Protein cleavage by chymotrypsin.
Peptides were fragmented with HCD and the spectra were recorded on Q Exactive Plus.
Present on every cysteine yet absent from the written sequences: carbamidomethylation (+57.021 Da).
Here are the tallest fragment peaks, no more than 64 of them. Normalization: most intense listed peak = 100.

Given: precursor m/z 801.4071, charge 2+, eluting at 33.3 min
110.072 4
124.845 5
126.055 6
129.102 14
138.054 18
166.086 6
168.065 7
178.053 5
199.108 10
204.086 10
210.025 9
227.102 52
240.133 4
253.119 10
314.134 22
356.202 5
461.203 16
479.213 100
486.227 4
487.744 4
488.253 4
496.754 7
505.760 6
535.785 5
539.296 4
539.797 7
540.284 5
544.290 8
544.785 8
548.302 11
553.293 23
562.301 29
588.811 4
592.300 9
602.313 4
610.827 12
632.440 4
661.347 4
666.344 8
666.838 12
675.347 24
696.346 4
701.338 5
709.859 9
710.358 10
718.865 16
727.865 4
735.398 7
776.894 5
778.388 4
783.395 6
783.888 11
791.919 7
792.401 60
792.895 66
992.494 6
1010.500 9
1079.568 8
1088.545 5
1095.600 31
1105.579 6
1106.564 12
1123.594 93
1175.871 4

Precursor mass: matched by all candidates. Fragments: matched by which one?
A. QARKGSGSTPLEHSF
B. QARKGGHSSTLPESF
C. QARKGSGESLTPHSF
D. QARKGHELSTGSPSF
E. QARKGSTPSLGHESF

Result: B, QARKGGHSSTLPESF.

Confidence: 0.99
Peak assignments:
110.072	immonium H
166.086	y1
199.108	int PE-CO
227.102	int PE
253.119	y2
314.134	int PES
356.202	b3
461.203	y4-H2O
479.213	y4
496.754	b10-H2O^2
505.760	b10^2
553.293	b11-H2O^2
562.301	b11^2
592.300	y5
602.313	b12-NH3^2
610.827	b12^2
666.344	b13-H2O^2
666.838	b13-NH3^2
675.347	b13^2
709.859	b14-H2O^2
710.358	b14-NH3^2
718.865	b14^2
735.398	b7
792.401	prec-H2O^2
792.895	prec-NH3^2
992.494	b10-H2O
1010.500	b10
1095.600	a11
1105.579	b11-H2O
1106.564	b11-NH3
1123.594	b11